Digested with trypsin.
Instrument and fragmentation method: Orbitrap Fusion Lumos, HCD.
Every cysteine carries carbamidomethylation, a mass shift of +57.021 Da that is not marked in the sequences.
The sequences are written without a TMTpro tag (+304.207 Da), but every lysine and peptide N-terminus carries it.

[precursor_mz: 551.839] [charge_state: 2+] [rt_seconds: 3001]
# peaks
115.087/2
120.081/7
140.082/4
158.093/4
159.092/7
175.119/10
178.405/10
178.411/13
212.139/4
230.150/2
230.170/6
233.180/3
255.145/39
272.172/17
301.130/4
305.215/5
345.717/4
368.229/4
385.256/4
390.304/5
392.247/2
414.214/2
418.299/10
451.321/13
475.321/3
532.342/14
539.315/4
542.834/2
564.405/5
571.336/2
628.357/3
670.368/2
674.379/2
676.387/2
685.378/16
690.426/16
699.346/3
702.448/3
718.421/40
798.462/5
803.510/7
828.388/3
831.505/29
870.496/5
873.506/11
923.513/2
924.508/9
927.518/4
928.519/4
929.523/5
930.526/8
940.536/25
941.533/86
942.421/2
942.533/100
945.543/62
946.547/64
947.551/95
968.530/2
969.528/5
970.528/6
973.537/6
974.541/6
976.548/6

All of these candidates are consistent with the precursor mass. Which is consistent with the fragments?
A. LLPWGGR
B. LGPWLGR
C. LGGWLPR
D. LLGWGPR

Which one? C, LGGWLPR.

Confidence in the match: 99%
Fragment annotation:
158.093,y1-NH3
159.092,immonium W
175.119,y1
255.145,y2-NH3
272.172,y2
301.130,internal-GGW
305.215,intact tag
368.229,y3-NH3
385.256,y3
390.304,a1
414.214,internal-GGWL
418.299,b1
475.321,b2
532.342,b3
542.834,parent-H2O++
571.336,y4
628.357,y5
685.378,y6
690.426,a4
718.421,b4
803.510,a5
831.505,b5